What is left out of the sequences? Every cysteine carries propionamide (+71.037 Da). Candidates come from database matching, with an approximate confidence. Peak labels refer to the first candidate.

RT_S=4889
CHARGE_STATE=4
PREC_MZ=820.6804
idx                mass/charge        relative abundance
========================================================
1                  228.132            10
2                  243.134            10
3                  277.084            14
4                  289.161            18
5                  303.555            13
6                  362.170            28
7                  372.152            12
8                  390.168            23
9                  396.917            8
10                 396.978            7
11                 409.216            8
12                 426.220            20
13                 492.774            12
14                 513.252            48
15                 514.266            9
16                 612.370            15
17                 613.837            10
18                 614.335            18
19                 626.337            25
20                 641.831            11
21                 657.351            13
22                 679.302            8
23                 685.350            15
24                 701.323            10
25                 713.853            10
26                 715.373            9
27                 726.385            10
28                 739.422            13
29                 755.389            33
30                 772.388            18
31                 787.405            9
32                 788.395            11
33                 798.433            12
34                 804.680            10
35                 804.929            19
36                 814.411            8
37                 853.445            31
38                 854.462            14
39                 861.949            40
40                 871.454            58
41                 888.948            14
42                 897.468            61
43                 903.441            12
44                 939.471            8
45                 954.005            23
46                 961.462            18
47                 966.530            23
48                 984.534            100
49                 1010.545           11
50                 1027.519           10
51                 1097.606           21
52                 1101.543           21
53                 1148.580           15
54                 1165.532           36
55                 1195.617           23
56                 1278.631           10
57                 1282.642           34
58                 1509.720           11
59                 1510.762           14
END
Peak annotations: 228.132 [internal-NL], 243.134 [internal-IE], 277.084 [internal-EM[+15.9949]], 289.161 [y3], 390.168 [internal-IEM[+15.9949]], 426.220 [y4], 492.774 [b10(2+)], 513.252 [y5], 613.837 [b12(2+)], 626.337 [y6], 641.831 [y12(2+)], 657.351 [b7], 685.350 [y19(3+)], 739.422 [y7], 755.389 [y14(2+)], 772.388 [b8], 804.680 [precursor-CH4SO(4+)], 804.929 [y15(2+)], 853.445 [b9-H2O], 861.949 [y16(2+)], 871.454 [b9], 888.948 [y17-NH3(2+)], 897.468 [y17(2+)], 954.005 [y18(2+)], 966.530 [y9], 984.534 [b10], 1027.519 [y19(2+)], 1097.606 [b11], 1148.580 [y21(2+)], 1195.617 [y11], 1282.642 [y12]
Peptide candidates:
  SVGEKGVDVIIEM[+15.9949]LANVNLSNDLNLLSHGGR (99%)
PTMs: oxidation on M13
Protein match: Zeta-crystallin (CRYZ, O97764)
Protein positions: 212-242
Neutral mass: 3278.692 Da
Residues the ladder does not order: S1-V7, N18-L19, N21-D22, L23-N24, G29-R31

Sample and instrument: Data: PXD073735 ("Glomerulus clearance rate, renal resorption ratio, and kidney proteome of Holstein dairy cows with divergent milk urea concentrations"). The specimen is from Bos taurus. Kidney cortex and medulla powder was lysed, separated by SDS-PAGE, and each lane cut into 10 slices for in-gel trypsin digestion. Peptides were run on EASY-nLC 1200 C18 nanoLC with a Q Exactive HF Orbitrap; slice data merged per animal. Conditions of this sample: strain: German Holstein; material: kidney cortex and medulla; medium: total mixed ration, 15% crude protein. Peptides were produced with trypsin as the protease. Mass spectrometer: Q Exactive HF.